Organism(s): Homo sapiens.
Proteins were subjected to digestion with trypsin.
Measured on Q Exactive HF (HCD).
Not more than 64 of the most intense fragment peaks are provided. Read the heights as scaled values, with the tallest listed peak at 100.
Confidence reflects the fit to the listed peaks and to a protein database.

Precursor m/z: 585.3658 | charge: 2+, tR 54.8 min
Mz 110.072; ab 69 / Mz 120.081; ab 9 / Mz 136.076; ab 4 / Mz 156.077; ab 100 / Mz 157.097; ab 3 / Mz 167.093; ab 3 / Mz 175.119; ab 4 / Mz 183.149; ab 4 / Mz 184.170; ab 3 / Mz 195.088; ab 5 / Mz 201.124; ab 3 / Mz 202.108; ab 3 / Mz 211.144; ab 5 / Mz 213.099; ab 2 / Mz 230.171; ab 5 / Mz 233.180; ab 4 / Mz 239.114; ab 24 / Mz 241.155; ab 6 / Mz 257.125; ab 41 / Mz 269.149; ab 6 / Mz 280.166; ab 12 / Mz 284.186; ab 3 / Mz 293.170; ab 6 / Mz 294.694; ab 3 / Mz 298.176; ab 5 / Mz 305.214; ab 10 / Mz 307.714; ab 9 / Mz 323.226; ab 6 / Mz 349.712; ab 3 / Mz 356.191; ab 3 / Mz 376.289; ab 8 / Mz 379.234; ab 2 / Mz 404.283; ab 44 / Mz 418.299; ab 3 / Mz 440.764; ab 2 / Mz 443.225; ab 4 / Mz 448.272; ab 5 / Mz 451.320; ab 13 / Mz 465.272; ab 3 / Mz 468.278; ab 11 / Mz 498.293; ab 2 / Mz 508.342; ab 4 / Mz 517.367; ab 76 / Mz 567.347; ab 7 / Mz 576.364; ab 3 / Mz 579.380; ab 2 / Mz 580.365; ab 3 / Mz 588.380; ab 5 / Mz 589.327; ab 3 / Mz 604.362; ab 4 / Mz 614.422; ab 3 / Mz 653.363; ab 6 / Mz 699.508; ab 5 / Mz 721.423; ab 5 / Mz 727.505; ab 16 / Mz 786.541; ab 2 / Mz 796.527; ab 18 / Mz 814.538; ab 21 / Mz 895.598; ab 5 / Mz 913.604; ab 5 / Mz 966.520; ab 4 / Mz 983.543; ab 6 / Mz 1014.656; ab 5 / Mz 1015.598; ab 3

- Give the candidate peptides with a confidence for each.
  1. (+304.21)-VLPLSVTH [99%]

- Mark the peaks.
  [(156.077, "y1"), (257.125, "y2"), (356.191, "y3"), (443.225, "y4"), (653.363, "y6"), (404.283, "b1"), (517.367, "b2"), (614.422, "b3"), (727.505, "b4"), (814.538, "b5"), (913.604, "b6"), (1014.656, "b7"), (239.114, "y2-H2O"), (796.527, "b5-H2O"), (895.598, "b6-H2O"), (376.289, "a1"), (699.508, "a4"), (786.541, "a5"), (576.364, "parent-H2O++"), (183.149, "internal LP-CO"), (201.124, "internal LS"), (211.144, "internal LP"), (280.166, "internal PLS-H2O"), (298.176, "internal PLS"), (498.293, "internal PLSVT"), (110.072, "Imm-H"), (305.214, "tag ion")]

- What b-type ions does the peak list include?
  b1, b2, b3, b4, b5, b6 and b7.

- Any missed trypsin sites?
  Count: 0.